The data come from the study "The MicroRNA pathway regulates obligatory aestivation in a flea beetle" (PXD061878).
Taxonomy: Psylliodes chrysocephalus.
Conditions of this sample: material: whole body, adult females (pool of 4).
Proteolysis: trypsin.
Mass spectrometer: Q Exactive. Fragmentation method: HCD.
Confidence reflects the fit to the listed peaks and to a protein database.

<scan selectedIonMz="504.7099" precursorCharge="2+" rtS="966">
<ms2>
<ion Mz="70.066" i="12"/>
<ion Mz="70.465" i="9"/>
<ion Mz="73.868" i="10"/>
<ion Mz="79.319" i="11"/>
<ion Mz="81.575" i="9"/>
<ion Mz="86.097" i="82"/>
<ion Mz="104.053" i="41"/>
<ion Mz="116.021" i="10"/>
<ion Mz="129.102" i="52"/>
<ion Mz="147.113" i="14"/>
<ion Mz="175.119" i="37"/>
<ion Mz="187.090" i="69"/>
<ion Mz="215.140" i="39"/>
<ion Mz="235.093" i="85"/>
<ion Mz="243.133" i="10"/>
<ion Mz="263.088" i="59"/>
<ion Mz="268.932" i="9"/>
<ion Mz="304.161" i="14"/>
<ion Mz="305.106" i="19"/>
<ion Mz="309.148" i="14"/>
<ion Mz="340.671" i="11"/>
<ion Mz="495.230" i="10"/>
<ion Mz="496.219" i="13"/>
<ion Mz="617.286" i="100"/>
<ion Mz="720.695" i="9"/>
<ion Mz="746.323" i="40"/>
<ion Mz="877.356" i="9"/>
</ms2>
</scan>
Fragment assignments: y1 +R at 175.119, y2 +E at 304.161, y5 +PSE at 617.286, y5^2+ at 309.148, y6 +E at 746.323, b2 +MM at 263.088, a2 at 235.093, imm(P) at 70.066, imm(M) at 104.053
Peptide matches:
- MMEPSEER (confidence 0.98)
Calculated mass: 1007.4052 Da | Explained intensity: 50% | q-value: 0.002 | Protein's organism: Psylliodes chrysocephalus | Order taken from the database: P4-E6